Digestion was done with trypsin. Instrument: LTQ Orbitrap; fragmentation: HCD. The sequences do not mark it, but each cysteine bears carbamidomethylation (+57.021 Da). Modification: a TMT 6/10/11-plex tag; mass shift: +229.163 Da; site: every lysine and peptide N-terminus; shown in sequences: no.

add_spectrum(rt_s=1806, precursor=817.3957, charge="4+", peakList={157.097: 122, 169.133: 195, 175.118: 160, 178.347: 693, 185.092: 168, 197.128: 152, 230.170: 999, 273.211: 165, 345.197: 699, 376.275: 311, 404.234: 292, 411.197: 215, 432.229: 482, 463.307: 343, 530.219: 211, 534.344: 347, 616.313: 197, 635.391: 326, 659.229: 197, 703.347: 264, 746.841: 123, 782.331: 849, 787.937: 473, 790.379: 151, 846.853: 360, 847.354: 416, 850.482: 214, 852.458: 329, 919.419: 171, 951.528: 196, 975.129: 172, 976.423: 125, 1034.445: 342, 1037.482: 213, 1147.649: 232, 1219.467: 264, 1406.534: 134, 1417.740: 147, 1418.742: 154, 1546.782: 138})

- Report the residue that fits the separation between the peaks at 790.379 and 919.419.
  Gap 129.040: glutamate (E), residue mass 129.043.

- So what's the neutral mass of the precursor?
  3265.554 Da, from (m/z − 1.00728) × 4.

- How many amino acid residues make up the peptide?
  Length: 26 residues.

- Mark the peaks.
  157.097 internal-SP-CO | 169.133 internal-PV-CO | 185.092 internal-SP | 197.128 internal-PV | 230.170 whole tag | 345.197 b1 | 376.275 y1 | 404.234 a2 | 432.229 b2 | 463.307 y2 | 530.219 internal-EDRE | 534.344 y3 | 616.313 b4 | 635.391 y4 | 703.347 b5 | 782.331 b12++ | 787.937 y13++ | 790.379 b6 | 846.853 b13++ | 847.354 b13++ isotope | 850.482 y6 | 852.458 y14++ | 919.419 b7 | 951.528 y7 | 1034.445 b8 | 1147.649 y9

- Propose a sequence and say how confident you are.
  1) DSPSSSEDREEDEPSSRPVTSQTASK - very high